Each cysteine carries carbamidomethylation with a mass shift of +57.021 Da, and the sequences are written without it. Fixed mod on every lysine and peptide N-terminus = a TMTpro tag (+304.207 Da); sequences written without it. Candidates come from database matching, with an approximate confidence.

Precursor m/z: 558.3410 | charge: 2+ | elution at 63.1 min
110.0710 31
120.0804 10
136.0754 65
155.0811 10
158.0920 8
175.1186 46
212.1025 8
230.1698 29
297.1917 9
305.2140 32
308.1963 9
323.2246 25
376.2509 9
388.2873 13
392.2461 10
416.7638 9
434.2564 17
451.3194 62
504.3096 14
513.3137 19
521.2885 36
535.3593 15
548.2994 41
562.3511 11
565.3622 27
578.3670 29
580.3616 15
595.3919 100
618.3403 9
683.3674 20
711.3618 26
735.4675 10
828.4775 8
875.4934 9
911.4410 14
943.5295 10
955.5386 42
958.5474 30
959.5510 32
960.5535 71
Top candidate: SEPPLLR [0.95]
Mods: only the fixed ones
Molecular formula: C44[13C]7H87N11[15N]2O14
Theoretical neutral mass: 1114.6671 Da
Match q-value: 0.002
Species: Mus musculus
Observed mass: 1114.667 Da
Fragment assignments: 158.0920 (y1-NH3+), 175.1186 (y1+), 305.2140 (cleaved tag), 308.1963 (int(PPL)), 392.2461 (b1+), 521.2885 (b2+), 578.3670 (y5-NH3+), 595.3919 (y5+), 618.3403 (b3+), 828.4775 (b5+)

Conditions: Sampled organism(s): Mus musculus. Sample details: material: chondrocytes; extract: total protein (unenriched); fraction: 12. Enzymatic digestion was performed using trypsin. Measurements were performed with Orbitrap Fusion Lumos as the instrument.